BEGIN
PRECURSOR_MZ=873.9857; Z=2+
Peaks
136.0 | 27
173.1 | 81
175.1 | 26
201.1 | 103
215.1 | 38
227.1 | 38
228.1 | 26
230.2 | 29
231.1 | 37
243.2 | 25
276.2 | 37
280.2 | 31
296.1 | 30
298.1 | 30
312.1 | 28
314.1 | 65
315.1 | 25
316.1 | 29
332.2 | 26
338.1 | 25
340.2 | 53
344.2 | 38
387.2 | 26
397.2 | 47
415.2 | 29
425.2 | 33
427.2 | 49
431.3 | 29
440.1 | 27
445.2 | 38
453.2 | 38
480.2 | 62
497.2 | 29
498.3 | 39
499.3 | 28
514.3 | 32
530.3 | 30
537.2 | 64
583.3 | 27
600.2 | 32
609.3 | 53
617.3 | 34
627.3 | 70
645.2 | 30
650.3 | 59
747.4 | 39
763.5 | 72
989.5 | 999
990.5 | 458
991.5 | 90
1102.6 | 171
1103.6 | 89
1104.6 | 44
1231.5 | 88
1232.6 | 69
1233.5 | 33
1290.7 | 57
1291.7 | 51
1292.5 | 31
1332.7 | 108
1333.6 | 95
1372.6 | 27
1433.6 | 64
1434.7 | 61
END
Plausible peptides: {"SLLTTEIPEIIAQYR": "near certain"}
Elemental formula: C79H131N19O25
Calculated monoisotopic mass: 1745.9564 Da
Mass error: +0.3 ppm
Matched intensity: 69%
Cleavages seen: 11 of 14
Stretches of unproven order: S1-L2, P8-E9, A12-Q13
Labelled peaks:
m/z 175.1: y1
m/z 338.1: y2
m/z 537.2: y4
m/z 650.3: y5
m/z 763.5: y6
m/z 989.5: y8
m/z 1102.6: y9
m/z 1231.5: y10
m/z 1332.7: y11
m/z 1433.6: y12
m/z 201.1: b2
m/z 314.1: b3
m/z 415.2: b4
m/z 645.2: b6
m/z 296.1: b3-H2O
m/z 397.2: b4-H2O
m/z 498.3: b5-H2O
m/z 627.3: b6-H2O
m/z 173.1: a2
m/z 387.2: a4
m/z 617.3: a6
m/z 136.0: imm(Y)
m/z 990.5: y8 M+1
m/z 1103.6: y9 M+1
m/z 1232.6: y10 M+1
m/z 1333.6: y11 M+1
m/z 1434.7: y12 M+1

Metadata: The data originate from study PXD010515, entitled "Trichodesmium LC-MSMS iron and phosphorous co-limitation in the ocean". Material from Trichodesmium erythraeum IMS101 was analysed. Proteins extracted, embedded in polyacrylamide tube gel, reduced, alkylated, trypsin digested, peptides extracted; label-free LC-MS/MS on Orbitrap Fusion. Experimental condition: strain: IMS101. The proteins underwent trypsin digestion. Acquisition was done on Orbitrap Fusion. MS2 resolution: low (0.5 m/z tolerance).